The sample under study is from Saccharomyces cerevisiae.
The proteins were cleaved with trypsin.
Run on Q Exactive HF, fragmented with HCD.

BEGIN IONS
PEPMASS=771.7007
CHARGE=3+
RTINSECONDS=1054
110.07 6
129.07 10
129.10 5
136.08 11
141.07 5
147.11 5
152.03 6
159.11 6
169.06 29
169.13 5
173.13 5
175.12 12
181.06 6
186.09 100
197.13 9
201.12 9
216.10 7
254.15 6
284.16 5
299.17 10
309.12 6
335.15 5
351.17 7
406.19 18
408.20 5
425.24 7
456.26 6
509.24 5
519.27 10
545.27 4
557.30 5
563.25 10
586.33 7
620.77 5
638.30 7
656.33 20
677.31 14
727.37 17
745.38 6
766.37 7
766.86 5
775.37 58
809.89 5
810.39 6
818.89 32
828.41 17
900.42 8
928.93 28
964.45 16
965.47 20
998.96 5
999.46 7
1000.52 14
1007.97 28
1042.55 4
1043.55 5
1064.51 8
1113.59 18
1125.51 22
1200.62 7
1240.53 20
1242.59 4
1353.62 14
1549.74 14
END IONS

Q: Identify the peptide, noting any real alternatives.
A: GQISAGYSPVLDC(+57.02)HTAHIAC(+57.02)R
P(correct): 99%

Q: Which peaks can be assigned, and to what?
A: 175.12 is y1 | 335.15 is y2 | 406.19 is y3 | 519.27 is y4 | 656.33 is y5 | 727.37 is y6 | 828.41 is y7 | 965.47 is y8 | 1125.51 is y9 | 563.25 is y9 2+ | 1240.53 is y10 | 620.77 is y10 2+ | 1353.62 is y11 | 1549.74 is y13 | 775.37 is y13 2+ | 818.89 is y14 2+ | 900.42 is y15 2+ | 928.93 is y16 2+ | 964.45 is y17 2+ | 1007.97 is y18 2+ | 1064.51 is y19 2+ | 186.09 is b2 | 299.17 is b3 | 766.37 is y13-H2O 2+ | 766.86 is y13-NH3 2+ | 809.89 is y14-H2O 2+ | 998.96 is y18-H2O 2+ | 169.06 is b2-NH3 | 129.07 is AG internal | 169.13 is PV-CO internal | 173.13 is IS-CO internal | 197.13 is PV internal | 201.12 is IS internal | 216.10 is SAG internal | 284.16 is SPV internal | 425.24 is PVLD internal | 110.07 is imm H | 136.08 is imm Y | 810.39 is y14-H2O 2+ isotope | 999.46 is y18-H2O 2+ isotope

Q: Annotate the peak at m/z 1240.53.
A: Assignment for m/z 1240.53: y10, i.e. the last 10 residues (DCHTAHIACR), charge 1+.